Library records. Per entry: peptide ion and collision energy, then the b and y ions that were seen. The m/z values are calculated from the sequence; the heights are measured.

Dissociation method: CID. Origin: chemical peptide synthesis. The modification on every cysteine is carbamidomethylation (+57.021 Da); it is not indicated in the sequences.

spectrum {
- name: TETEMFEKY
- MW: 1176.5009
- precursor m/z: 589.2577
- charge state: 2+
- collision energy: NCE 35
| Ion m/z | rel. int. | assignment |
| ----- | ----- | ----- |
| 1076.460 | 1 | y8 |
| 996.434 | 41 | b8 |
| 947.418 | 100 | y7 |
| 868.339 | 30 | b7 |
| 846.370 | 15 | y6 |
| 739.297 | 12 | b6 |
| 717.328 | 17 | y5 |
| 538.734 | 13 | y8++ |
| 498.721 | 62 | b8++ |
| 474.213 | 10 | y7++ |
| 461.188 | 10 | b4 |
| 439.219 | 14 | y3 |
| 423.689 | 2 | y6++ |
| 359.167 | 2 | y5++ |
| 332.145 | 5 | b3 |
| 310.176 | 21 | y2 |
| 293.647 | 6 | y4++ |
| 231.098 | 28 | b2 |
| 182.081 | 12 | y1 |
}

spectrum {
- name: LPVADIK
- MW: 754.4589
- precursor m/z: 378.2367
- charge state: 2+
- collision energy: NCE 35
| Ion m/z | rel. int. | assignment |
| ----- | ----- | ----- |
| 642.382 | 24 | y6 |
| 609.361 | 10 | b6 |
| 545.329 | 100 | y5 |
| 496.277 | 13 | b5 |
| 446.261 | 11 | y4 |
| 321.695 | 9 | y6++ |
| 310.213 | 6 | b3 |
| 260.197 | 4 | y2 |
| 211.144 | 25 | b2 |
| 147.113 | 11 | y1 |
}

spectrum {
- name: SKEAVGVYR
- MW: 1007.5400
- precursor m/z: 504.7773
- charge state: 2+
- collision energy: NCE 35
| Ion m/z | rel. int. | assignment |
| ----- | ----- | ----- |
| 834.436 | 5 | b8 |
| 793.420 | 100 | y7 |
| 671.372 | 7 | b7 |
| 664.378 | 58 | y6 |
| 593.341 | 32 | y5 |
| 572.304 | 4 | b6 |
| 515.282 | 18 | b5 |
| 494.272 | 65 | y4 |
| 461.261 | 19 | y8++ |
| 437.251 | 8 | y3 |
| 417.721 | 5 | b8++ |
| 416.214 | 18 | b4 |
| 397.214 | 3 | y7++ |
| 345.177 | 24 | b3 |
| 338.182 | 16 | y2 |
| 297.174 | 1 | y5++ |
| 286.656 | 3 | b6++ |
| 258.145 | 1 | b5++ |
| 216.134 | 28 | b2 |
| 175.119 | 14 | y1 |
}

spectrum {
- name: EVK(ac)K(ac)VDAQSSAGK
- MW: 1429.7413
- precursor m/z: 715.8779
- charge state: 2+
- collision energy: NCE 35
| Ion m/z | rel. int. | assignment |
| ----- | ----- | ----- |
| 1301.706 | 1 | y12 |
| 1284.643 | 4 | b12 |
| 1227.622 | 4 | b11 |
| 1202.638 | 2 | y11 |
| 1156.584 | 3 | b10 |
| 1069.552 | 4 | b9 |
| 1032.532 | 46 | y10 |
| 982.520 | 4 | b8 |
| 862.427 | 69 | y9 |
| 854.462 | 4 | b7 |
| 783.425 | 3 | b6 |
| 763.358 | 100 | y8 |
| 668.398 | 16 | b5 |
| 651.357 | 17 | y12++ |
| 648.331 | 14 | y7 |
| 642.825 | 6 | b12++ |
| 614.314 | 2 | b11++ |
| 601.822 | 48 | y11++ |
| 577.294 | 14 | y6 |
| 569.329 | 12 | b4 |
| 535.280 | 3 | b9++ |
| 516.770 | 2 | y10++ |
| 491.764 | 2 | b8++ |
| 449.235 | 23 | y5 |
| 431.717 | 2 | y9++ |
| 427.735 | 3 | b7++ |
| 399.224 | 10 | b3 |
| 382.183 | 5 | y8++ |
| 362.203 | 7 | y4 |
| 275.171 | 5 | y3 |
| 229.118 | 1 | b2 |
| 204.134 | 3 | y2 |
}

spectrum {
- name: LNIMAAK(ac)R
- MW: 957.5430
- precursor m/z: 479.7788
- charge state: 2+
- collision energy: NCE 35
| Ion m/z | rel. int. | assignment |
| ----- | ----- | ----- |
| 845.466 | 4 | y7 |
| 784.439 | 10 | b7 |
| 731.423 | 78 | y6 |
| 618.339 | 100 | y5 |
| 614.333 | 5 | b6 |
| 543.296 | 17 | b5 |
| 487.299 | 73 | y4 |
| 472.259 | 27 | b4 |
| 423.237 | 7 | y7++ |
| 416.262 | 36 | y3 |
| 392.723 | 2 | b7++ |
| 366.215 | 13 | y6++ |
| 345.224 | 10 | y2 |
| 341.218 | 47 | b3 |
| 309.673 | 1 | y5++ |
| 244.153 | 22 | y4++ |
| 228.134 | 67 | b2 |
| 175.119 | 8 | y1 |
}

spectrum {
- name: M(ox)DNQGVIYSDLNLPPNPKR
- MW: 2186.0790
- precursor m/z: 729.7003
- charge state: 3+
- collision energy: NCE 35
| Ion m/z | rel. int. | assignment |
| ----- | ----- | ----- |
| 1479.678 | 3 | b13 |
| 1366.594 | 2 | b12 |
| 1139.467 | 2 | b10 |
| 1048.626 | 2 | y9 |
| 1024.440 | 2 | b9 |
| 1020.529 | 10 | y18++ |
| 1006.991 | 4 | b18++ |
| 963.016 | 33 | y17++ |
| 937.408 | 5 | b8 |
| 935.542 | 5 | y8 |
| 905.994 | 14 | y16++ |
| 841.965 | 53 | y15++ |
| 821.499 | 6 | y7 |
| 813.454 | 10 | y14++ |
| 774.345 | 7 | b7 |
| 763.920 | 45 | y13++ |
| 708.415 | 100 | y6 |
| 707.378 | 46 | y12++ |
| 661.261 | 9 | b6 |
| 625.846 | 9 | y11++ |
| 611.362 | 6 | y5 |
| 582.330 | 5 | y10++ |
| 562.193 | 3 | b5 |
| 524.817 | 5 | y9++ |
| 514.310 | 2 | y4 |
| 505.171 | 7 | b4 |
| 468.275 | 5 | y8++ |
| 411.253 | 1 | y7++ |
| 400.267 | 4 | y3 |
| 377.113 | 3 | b3 |
| 354.711 | 18 | y6++ |
| 303.214 | 1 | y2 |
| 263.070 | 5 | b2 |
}

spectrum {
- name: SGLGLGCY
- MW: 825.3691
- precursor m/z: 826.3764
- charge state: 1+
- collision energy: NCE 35
| Ion m/z | rel. int. | assignment |
| ----- | ----- | ----- |
| 739.344 | 6 | y7 |
| 682.323 | 72 | y6 |
| 645.302 | 92 | b7 |
| 569.239 | 100 | y5 |
| 512.217 | 34 | y4 |
| 485.272 | 23 | b6 |
| 428.250 | 68 | b5 |
| 399.133 | 28 | y3 |
| 342.112 | 26 | y2 |
| 315.166 | 11 | b4 |
| 258.145 | 4 | b3 |
}

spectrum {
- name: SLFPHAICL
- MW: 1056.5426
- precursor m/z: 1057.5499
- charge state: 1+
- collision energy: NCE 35
| Ion m/z | rel. int. | assignment |
| ----- | ----- | ----- |
| 970.518 | 2 | y8 |
| 926.455 | 52 | b8 |
| 857.434 | 22 | y7 |
| 766.425 | 100 | b7 |
| 710.365 | 93 | y6 |
| 653.341 | 56 | b6 |
| 613.313 | 14 | y5 |
| 582.303 | 10 | b5 |
| 476.254 | 3 | y4 |
| 445.245 | 1 | b4 |
}

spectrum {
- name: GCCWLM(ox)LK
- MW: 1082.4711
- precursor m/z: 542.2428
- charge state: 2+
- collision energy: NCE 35
| Ion m/z | rel. int. | assignment |
| ----- | ----- | ----- |
| 937.373 | 17 | b7 |
| 866.426 | 100 | y6 |
| 824.289 | 15 | b6 |
| 706.396 | 41 | y5 |
| 677.253 | 16 | b5 |
| 564.169 | 5 | b4 |
| 520.316 | 30 | y4 |
| 513.732 | 16 | y7++ |
| 433.717 | 27 | y6++ |
| 407.232 | 35 | y3 |
| 378.090 | 13 | b3 |
| 260.197 | 12 | y2 |
| 218.059 | 19 | b2 |
}

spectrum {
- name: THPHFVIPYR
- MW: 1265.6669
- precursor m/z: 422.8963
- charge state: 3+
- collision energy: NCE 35
| Ion m/z | rel. int. | assignment |
| ----- | ----- | ----- |
| 832.446 | 3 | b7 |
| 794.456 | 11 | y6 |
| 719.362 | 20 | b6 |
| 647.388 | 18 | y5 |
| 620.294 | 10 | b5 |
| 583.317 | 3 | y9++ |
| 548.319 | 41 | y4 |
| 546.785 | 2 | b9++ |
| 514.787 | 100 | y8++ |
| 473.226 | 19 | b4 |
| 466.261 | 4 | y7++ |
| 435.235 | 88 | y3 |
| 416.727 | 24 | b7++ |
| 397.732 | 5 | y6++ |
| 360.185 | 59 | b6++ |
| 338.182 | 9 | y2 |
| 336.167 | 2 | b3 |
| 324.197 | 4 | y5++ |
| 310.651 | 26 | b5++ |
| 274.663 | 7 | y4++ |
| 239.114 | 39 | b2 |
| 237.116 | 3 | b4++ |
| 218.121 | 10 | y3++ |
| 175.119 | 7 | y1 |
}

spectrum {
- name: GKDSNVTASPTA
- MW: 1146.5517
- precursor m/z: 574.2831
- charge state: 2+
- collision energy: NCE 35
| Ion m/z | rel. int. | assignment |
| ----- | ----- | ----- |
| 962.443 | 3 | y10 |
| 957.464 | 2 | b10 |
| 860.411 | 77 | b9 |
| 847.416 | 3 | y9 |
| 773.379 | 58 | b8 |
| 702.342 | 24 | b7 |
| 646.341 | 14 | y7 |
| 601.294 | 83 | b6 |
| 547.272 | 100 | y6 |
| 545.772 | 5 | y11++ |
| 529.759 | 51 | b11++ |
| 502.226 | 10 | b5 |
| 479.235 | 12 | b10++ |
| 446.225 | 12 | y5 |
| 388.183 | 2 | b4 |
| 375.187 | 49 | y4 |
| 288.155 | 53 | y3 |
| 191.103 | 3 | y2 |
}

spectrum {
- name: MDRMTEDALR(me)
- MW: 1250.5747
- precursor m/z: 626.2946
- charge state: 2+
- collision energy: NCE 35
| Ion m/z | rel. int. | assignment |
| ----- | ----- | ----- |
| 1063.455 | 20 | b9 |
| 950.371 | 8 | b8 |
| 879.333 | 76 | b7 |
| 849.413 | 12 | y7 |
| 764.307 | 12 | b6 |
| 718.373 | 12 | y6 |
| 617.325 | 43 | y5 |
| 560.774 | 2 | y9++ |
| 534.216 | 2 | b4 |
| 532.231 | 2 | b9++ |
| 503.261 | 100 | y8++ |
| 488.283 | 13 | y4 |
| 440.170 | 2 | b7++ |
| 403.176 | 8 | b3 |
| 373.256 | 55 | y3 |
| 302.219 | 2 | y2 |
| 247.075 | 2 | b2 |
| 189.135 | 8 | y1 |
}